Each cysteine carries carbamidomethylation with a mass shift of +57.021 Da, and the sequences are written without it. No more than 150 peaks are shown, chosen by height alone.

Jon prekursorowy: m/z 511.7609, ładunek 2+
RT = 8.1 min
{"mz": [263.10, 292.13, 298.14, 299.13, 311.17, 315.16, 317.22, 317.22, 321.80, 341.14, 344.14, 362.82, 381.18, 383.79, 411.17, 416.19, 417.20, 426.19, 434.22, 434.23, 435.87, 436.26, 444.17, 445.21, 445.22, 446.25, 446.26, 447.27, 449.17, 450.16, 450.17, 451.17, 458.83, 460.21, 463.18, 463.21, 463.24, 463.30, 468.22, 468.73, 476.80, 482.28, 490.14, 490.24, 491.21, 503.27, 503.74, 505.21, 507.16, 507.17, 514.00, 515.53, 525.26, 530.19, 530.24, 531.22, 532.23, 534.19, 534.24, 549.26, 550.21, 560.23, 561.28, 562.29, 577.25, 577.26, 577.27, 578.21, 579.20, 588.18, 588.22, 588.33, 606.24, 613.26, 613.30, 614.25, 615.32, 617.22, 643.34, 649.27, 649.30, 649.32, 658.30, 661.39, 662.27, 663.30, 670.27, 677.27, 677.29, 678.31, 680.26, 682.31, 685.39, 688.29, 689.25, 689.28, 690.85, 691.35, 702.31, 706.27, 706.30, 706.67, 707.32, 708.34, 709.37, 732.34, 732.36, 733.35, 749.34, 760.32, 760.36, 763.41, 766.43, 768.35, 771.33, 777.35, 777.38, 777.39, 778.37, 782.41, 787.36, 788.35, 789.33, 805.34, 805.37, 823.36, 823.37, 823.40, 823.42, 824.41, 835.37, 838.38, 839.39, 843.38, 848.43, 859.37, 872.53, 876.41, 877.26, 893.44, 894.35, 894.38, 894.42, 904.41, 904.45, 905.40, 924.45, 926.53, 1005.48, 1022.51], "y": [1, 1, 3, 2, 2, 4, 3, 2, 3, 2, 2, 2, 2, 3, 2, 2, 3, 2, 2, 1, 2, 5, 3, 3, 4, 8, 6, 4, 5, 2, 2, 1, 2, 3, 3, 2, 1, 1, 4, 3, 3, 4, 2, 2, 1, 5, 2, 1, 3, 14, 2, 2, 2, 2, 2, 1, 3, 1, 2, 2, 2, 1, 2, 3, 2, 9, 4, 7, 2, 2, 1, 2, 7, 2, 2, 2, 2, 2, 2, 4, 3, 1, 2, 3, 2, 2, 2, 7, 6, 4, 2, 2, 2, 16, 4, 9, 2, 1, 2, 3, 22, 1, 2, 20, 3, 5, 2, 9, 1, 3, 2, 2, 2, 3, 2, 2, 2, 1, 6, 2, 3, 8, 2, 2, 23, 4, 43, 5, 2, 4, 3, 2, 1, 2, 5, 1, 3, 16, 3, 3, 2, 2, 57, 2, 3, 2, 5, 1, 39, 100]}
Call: KADFDEVAK (confidence 99%)
Chemical formula: C45H71N11O16
Theoretical neutral mass: 1021.5080 Da
Share of listed intensity explained: 50%
Backbone bonds with an ion: 8 of 8
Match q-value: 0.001
Protein: Translation initiation factor IF-3 (infC, Q9A9D9)
Location: 146-154
Taxon: Caulobacter vibrioides
Termini: one end was not made by the enzyme
Order not shown by the fragments: none
Fragment ions:
b3-NH3 298.14
b3 315.16
y3 317.22
internal-DEV 344.14
b4-NH3 445.21
y4 446.26
y4 iso1 447.27
internal-FDEV 491.21
internal-DFDE 507.17
b5-NH3 560.23
y5 561.28
b5 577.27
b6-H2O 688.29
b6-NH3 689.28
b6 706.30
y6 708.34
a7 777.38
b7-H2O 787.36
b7-NH3 788.35
b7 805.37
y7 823.37
b8-NH3 859.37
b8 876.41
y8 894.42
parent 1022.51

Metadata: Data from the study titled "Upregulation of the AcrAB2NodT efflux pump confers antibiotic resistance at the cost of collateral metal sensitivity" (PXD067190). The biological material was derived from Caulobacter vibrioides. Conditions of this sample: material: whole cells (total protein fraction). Enzyme: trypsin. What were the spectra measured on? timsTOF Pro.